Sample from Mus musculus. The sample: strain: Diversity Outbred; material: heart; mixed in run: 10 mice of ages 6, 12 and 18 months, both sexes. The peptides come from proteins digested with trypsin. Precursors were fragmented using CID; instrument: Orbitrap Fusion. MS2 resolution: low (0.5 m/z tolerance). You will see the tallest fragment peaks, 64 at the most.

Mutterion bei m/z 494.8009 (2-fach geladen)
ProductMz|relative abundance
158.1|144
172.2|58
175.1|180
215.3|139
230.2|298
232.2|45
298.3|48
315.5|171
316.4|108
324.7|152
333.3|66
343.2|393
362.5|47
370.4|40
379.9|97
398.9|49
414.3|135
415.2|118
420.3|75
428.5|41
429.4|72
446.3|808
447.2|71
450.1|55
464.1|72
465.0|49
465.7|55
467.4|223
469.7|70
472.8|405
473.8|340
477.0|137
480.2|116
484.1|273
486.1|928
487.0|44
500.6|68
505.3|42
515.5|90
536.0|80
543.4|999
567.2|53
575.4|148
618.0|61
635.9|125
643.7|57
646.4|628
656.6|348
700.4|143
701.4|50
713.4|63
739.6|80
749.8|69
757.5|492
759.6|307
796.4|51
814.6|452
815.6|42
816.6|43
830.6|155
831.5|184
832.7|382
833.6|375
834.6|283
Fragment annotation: y1 (175.1), y2 (232.2), y3 (333.3), y4 (446.3), y5 (575.4), y6 (646.4), b1 (343.2), b2 (414.3), b3 (543.4), b4 (656.6), b5 (757.5), b6 (814.6), y1-NH3 (158.1), y4-NH3 (429.4), b5-H2O (739.6), a1 (315.5), a3 (515.5), parent-H2O^2+ (486.1), y4 M+1 (447.2), b6 M+1 (815.6)
Proposed peptide: (tmt)-LAELTGR - 99%
Mods: a TMT 6/10/11-plex tag on the N-terminus | Chemical formula: C40[13C]4H78N11[15N]O13 | Error: -4.4 ppm | Backbone bonds with an ion: 6 of 6 | Observed mass: 987.587 Da | Stretches of unproven order: none